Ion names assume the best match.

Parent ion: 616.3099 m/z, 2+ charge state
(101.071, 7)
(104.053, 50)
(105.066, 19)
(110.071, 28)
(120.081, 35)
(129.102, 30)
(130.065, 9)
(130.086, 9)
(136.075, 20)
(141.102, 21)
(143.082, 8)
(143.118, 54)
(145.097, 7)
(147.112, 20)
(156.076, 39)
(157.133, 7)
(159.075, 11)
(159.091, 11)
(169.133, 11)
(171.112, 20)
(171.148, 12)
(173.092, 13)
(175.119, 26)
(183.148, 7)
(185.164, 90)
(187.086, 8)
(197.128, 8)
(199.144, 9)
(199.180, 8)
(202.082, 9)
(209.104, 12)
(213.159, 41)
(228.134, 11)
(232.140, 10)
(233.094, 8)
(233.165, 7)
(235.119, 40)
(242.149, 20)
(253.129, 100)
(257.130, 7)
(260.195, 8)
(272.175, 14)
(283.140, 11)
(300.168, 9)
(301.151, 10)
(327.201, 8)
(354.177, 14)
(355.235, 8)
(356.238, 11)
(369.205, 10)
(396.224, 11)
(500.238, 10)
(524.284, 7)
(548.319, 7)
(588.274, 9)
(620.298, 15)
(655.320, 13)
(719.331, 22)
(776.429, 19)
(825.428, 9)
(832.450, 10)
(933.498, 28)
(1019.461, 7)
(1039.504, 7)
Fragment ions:
imm(M) 104.053
imm(H) 110.071
imm(F) 120.081
y1 156.076
a2 185.164
b2 213.159
y2-H2O 235.119
y2 253.129
NSV-H2O internal 283.140
NSV internal 301.151
b3 327.201
y3 354.177
b4-H2O 396.224
y5 588.274
y9 1019.461
Peptide call: VLNSVMSFTPH
P(correct): 99%
Calculated monoisotopic mass: 1230.6067 Da
Error: -1.2 ppm
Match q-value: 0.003
Source protein: PA domain-containing protein (PCOR1329_LOCUS59625, A0ABN9VN85)
Order taken from the database: V1-L2, S4-M6, S7-F8

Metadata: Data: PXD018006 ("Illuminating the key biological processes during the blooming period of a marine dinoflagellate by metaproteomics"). Species sampled: Prorocentrum donghaiense. Digestion of the proteins employed trypsin. The instrument was Q Exactive HF, and the fragmentation method was HCD.